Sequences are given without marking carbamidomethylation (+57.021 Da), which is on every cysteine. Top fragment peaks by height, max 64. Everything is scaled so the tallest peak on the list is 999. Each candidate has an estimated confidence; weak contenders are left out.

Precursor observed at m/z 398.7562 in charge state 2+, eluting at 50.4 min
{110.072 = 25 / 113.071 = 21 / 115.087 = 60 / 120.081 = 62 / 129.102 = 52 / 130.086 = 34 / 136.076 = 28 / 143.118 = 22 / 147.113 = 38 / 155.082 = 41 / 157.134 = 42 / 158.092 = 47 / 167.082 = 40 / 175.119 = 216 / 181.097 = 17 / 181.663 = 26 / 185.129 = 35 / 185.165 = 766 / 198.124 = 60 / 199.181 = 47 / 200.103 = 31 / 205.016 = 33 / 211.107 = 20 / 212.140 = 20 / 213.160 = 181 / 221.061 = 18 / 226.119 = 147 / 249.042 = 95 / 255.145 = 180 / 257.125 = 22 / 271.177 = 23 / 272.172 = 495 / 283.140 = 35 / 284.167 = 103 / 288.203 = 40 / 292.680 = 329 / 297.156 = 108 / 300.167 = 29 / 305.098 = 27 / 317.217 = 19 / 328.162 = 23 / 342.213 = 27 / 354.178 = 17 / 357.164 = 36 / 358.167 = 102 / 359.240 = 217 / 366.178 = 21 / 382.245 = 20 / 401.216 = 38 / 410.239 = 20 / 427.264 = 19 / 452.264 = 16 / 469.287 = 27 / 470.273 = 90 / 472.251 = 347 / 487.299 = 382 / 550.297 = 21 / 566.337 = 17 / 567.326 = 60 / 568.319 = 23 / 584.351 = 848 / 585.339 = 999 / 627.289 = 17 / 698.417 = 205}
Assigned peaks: int AL-28 = 157.134, y1-17 = 158.092, y1 = 175.119, int AL = 185.129, a2 = 185.165, int PQ-28 = 198.124, int QA = 200.103, b2 = 213.160, int PQ = 226.119, y2-17 = 271.177, y5-17^2+ = 284.167, y2 = 288.203, y5^2+ = 292.680, int PQA = 297.156, y3-17 = 342.213, y3 = 359.240, int LPQA = 410.239, y4-18 = 469.287, y4-17 = 470.273, y4 = 487.299, y5-17 = 567.326, y5 = 584.351
Shortlist: {"VLPQALR": "99%"}
Modified residues: none
Elemental formula: C36H65N11O9
Error: +1.5 ppm
Bonds covered: 5 of 6
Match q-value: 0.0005
Organism: Mycobacterium tuberculosis
Precursor neutral mass: 795.498 Da
Stretches of unproven order: V1-L2
Another precursor seems to contribute: VLLAEPR, charge 2, m/z 399.25; its peaks: y2 = 272.172, y3 = 401.216, y4 = 472.251, y5 = 585.339, y6 = 698.417

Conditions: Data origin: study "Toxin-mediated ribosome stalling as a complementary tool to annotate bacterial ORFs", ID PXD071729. organism=Mycobacterium tuberculosis H37Rv. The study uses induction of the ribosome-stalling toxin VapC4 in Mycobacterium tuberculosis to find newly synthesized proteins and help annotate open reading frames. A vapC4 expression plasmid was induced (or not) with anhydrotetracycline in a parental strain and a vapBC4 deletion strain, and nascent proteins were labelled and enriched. Digestion protease: trypsin. Note that the instrument was Orbitrap Eclipse.